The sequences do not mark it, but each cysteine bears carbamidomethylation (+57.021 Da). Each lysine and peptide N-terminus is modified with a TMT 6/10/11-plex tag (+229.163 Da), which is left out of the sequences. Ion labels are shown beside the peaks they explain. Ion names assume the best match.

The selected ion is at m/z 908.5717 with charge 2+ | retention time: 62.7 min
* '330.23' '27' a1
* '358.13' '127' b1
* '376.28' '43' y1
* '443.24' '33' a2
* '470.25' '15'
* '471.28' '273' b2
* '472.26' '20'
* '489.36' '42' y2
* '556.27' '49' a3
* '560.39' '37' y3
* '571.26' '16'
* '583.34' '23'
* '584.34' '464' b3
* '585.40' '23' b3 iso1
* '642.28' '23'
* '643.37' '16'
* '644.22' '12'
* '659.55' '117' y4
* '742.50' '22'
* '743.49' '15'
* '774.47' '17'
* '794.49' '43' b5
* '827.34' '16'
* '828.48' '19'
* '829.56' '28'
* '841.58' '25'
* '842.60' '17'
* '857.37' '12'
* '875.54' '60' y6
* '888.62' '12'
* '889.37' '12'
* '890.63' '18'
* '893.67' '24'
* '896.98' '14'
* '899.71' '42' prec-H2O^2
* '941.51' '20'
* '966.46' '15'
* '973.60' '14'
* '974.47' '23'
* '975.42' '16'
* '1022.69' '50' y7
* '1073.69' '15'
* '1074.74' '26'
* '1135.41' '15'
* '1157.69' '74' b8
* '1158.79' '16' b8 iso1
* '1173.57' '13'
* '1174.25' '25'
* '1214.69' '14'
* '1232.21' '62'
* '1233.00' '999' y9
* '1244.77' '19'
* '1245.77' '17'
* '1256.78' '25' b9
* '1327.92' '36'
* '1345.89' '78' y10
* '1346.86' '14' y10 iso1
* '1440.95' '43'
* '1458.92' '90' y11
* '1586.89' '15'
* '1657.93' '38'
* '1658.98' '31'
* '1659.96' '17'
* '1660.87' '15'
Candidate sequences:
* QLIPIFTDVALK | 99%
Formula: C81[13C]8H148N16[15N]2O21
Theoretical neutral mass: 1815.1276 Da
Precursor error: +0.7 ppm
Matched intensity: 76%
Backbone bonds with an ion: 9 of 11
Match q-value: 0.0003
From protein: General transcription factor 3C polypeptide 4 (GTF3C4, Q9UKN8)
Protein positions: 449-460
Neutral mass: 1815.129 Da
Residues the ladder does not order: P4-I5, T7-D8

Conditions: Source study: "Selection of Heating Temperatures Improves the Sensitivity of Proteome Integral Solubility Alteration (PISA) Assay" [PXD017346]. The biological source of the sample is Homo sapiens. The sample: material: cell line lysate. The peptides come from proteins digested with trypsin. Acquisition: CID on Orbitrap Fusion. Fragment tolerance: 0.5 m/z.